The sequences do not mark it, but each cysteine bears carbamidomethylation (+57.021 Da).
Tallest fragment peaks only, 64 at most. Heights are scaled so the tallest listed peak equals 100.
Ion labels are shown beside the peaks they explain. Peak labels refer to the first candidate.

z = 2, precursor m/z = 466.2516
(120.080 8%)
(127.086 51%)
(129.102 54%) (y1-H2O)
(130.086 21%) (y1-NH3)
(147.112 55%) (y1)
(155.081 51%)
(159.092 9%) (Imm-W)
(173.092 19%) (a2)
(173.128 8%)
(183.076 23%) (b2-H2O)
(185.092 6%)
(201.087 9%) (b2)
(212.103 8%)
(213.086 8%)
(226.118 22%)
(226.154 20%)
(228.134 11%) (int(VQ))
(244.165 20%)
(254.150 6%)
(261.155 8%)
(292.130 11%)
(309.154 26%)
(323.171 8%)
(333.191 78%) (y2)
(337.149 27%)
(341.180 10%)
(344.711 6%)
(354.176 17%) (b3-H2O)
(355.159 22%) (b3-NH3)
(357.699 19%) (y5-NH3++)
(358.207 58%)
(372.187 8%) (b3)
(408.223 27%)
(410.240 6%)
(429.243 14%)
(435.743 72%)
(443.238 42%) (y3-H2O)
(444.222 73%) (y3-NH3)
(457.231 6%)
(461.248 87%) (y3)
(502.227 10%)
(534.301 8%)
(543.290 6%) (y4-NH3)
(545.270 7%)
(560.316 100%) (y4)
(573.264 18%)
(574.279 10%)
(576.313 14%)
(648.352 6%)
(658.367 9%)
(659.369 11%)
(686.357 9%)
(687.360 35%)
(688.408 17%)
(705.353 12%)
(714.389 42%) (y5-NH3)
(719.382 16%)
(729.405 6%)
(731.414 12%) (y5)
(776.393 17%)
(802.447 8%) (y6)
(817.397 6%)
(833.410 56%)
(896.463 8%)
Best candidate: EAK[+43.0058]VQWK
Confidence in the match: 90%
Modifications: carbamylation on K3
Theoretical neutral mass: 930.4923 Da
Error: -3.9 ppm
Explained intensity: 48%

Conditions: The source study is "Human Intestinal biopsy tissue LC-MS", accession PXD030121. The sample was sourced from Homo sapiens. Sample details: material: colon biopsy tissue; clinical group: severe ulcerative colitis; treatment: none (no infliximab history). Proteins were digested with trypsin. Instrument used: Orbitrap Exploris 480. Fragmentation used: HCD.